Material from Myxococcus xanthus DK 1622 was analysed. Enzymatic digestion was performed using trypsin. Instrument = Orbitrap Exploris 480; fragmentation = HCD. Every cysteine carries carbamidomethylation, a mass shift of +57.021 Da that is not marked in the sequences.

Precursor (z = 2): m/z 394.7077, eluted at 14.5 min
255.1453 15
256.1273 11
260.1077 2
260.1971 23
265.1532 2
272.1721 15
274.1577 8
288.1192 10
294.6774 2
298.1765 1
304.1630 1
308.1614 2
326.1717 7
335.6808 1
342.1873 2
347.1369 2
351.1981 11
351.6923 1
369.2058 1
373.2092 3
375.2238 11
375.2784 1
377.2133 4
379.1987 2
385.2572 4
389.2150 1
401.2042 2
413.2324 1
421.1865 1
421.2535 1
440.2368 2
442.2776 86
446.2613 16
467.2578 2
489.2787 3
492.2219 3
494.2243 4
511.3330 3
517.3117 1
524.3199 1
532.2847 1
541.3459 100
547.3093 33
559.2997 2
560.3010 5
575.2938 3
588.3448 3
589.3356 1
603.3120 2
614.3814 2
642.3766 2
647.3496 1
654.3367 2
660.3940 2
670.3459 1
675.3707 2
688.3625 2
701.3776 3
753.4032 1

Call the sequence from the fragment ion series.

The neutral mass is 787.401 Da for the 2+ precursor at m/z 394.7077.

The y-ion series, read from the C-terminus, with a start of 19.018 (water plus a proton):
y2 272.1721: +253.1543 = possibly P + R
y3 385.2572: +113.0851 = L/I
y4 442.2776: +57.0204 = G
y5 541.3459: +99.0683 = V
y6 701.3776: +160.0317 = C(+57.02)
What is left from the last y ion to MH+: 87.03 = S

The steps fix SCVGL(253.1543 Da), where a mass stands for residues that they leave open. Read L as L or I.

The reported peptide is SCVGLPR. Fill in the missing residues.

PR weighs 253.154, for the gap of 253.1543.
Its calculated mass is 787.401 Da, and the precursor gives 787.401.

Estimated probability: 99%
Peak assignments: 255.1453 = y2-NH3; 260.1077 = int(CV); 272.1721 = y2; 347.1369 = b3; 385.2572 = y3; 442.2776 = y4; 524.3199 = y5-NH3; 541.3459 = y5; 701.3776 = y6